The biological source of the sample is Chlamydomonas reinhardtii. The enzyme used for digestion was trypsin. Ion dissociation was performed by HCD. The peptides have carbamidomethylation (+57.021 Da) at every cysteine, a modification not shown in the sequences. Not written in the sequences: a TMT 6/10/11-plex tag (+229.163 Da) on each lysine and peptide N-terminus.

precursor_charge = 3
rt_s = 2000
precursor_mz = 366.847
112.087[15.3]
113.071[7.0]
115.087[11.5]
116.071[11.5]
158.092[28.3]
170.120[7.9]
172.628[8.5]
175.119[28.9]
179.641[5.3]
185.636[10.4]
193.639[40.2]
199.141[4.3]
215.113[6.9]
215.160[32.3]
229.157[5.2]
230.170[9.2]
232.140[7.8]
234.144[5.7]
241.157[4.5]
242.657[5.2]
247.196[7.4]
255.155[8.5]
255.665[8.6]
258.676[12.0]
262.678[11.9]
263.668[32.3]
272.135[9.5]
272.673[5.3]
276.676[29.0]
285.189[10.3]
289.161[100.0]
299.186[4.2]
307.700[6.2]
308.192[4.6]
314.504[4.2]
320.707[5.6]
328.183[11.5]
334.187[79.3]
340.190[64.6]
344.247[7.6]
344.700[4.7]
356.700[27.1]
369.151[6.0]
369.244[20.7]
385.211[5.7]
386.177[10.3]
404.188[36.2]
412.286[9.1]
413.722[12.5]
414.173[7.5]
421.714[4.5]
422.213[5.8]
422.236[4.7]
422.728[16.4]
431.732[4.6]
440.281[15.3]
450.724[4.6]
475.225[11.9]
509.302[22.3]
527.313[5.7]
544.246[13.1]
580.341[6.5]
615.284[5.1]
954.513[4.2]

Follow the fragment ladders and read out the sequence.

The precursor sits at m/z 366.847 with charge 3+, so the neutral mass is 1097.519 Da.

y series, C-terminal residue first, counted from water plus a proton (19.018):
y1 175.119: +156.101 = R
y2 232.140: +57.021 = G
y3 289.161: +57.021 = G
y4 404.188: +115.027 = D
y5 475.225: +71.037 = A
The gap from the last y ion to the whole peptide (MH+) is 623.30, which corresponds to unidentified residues

The steps fix <623.30>ADGGR, where a mass stands for residues that they leave open.

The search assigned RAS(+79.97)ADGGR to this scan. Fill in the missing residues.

623.30: (+229.16)-RAS(+79.97), 623.300 by calculation
Calculated mass 1097.518 Da; observed 1097.519 Da.

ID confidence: 99%
Fragment assignments:
112.087: immonium R-NH3
158.092: y1-NH3
175.119: y1
193.639: b1++
215.113: y2-NH3
229.157: b2++
230.170: tag ion
232.140: y2
263.668: b3-H3PO4++
272.135: y3-NH3
289.161: y3
299.186: b4-H3PO4++
334.187: precursor-H3PO4+++
356.700: b5-H3PO4++
385.211: b6-H3PO4++
386.177: y4-H2O
404.188: y4
413.722: b7-H3PO4++
440.281: b2-NH3
475.225: y5
544.246: y6-H3PO4
615.284: y7-H3PO4